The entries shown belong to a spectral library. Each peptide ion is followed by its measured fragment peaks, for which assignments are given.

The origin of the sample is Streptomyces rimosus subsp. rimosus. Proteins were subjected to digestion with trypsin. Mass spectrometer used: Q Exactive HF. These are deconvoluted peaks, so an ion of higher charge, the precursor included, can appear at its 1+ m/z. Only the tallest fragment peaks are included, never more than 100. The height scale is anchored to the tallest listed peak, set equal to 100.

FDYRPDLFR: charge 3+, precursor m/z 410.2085
86.097 -- 29 = imm. L/I
88.040 -- 2 = imm. D
101.071 -- 1
102.056 -- 1
103.055 -- 2
110.072 -- 5
112.088 -- 2 = imm. R-NH3
113.071 -- 1
115.087 -- 6
120.081 -- 100 = imm. F
127.087 -- 1
129.103 -- 3
136.076 -- 6 = imm. Y
141.102 -- 4
143.118 -- 1
147.113 -- 1
155.082 -- 2
158.092 -- 3 = y1-NH3
169.098 -- 9
169.134 -- 1
175.119 -- 10 = y1
183.114 -- 1
183.150 -- 2
185.130 -- 1
186.124 -- 2
191.087 -- 2
191.119 -- 2
197.129 -- 3
199.180 -- 2
200.104 -- 1
201.124 -- 2
213.088 -- 1 = int. PD
217.098 -- 3
217.137 -- 3
224.105 -- 1
226.119 -- 5
227.176 -- 4
235.107 -- 3 = a2
240.135 -- 5
242.150 -- 1
251.103 -- 3
263.103 -- 2 = b2
267.150 -- 11
269.162 -- 4
294.180 -- 2
295.146 -- 2
297.156 -- 26
303.146 -- 5
311.174 -- 2
311.211 -- 1
324.183 -- 1 = y5++
339.168 -- 1
339.205 -- 3
365.220 -- 2
382.246 -- 20
394.215 -- 1
435.206 -- 1
435.273 -- 7 = y3
532.255 -- 5 = int. DYRP
538.267 -- 2
591.364 -- 2
647.359 -- 10 = y5
665.367 -- 1
706.399 -- 2
721.372 -- 2
724.341 -- 2
760.367 -- 1
803.459 -- 1 = y6
819.477 -- 9
966.518 -- 37 = y7
1081.547 -- 18 = y8
Confidence: secure, 99%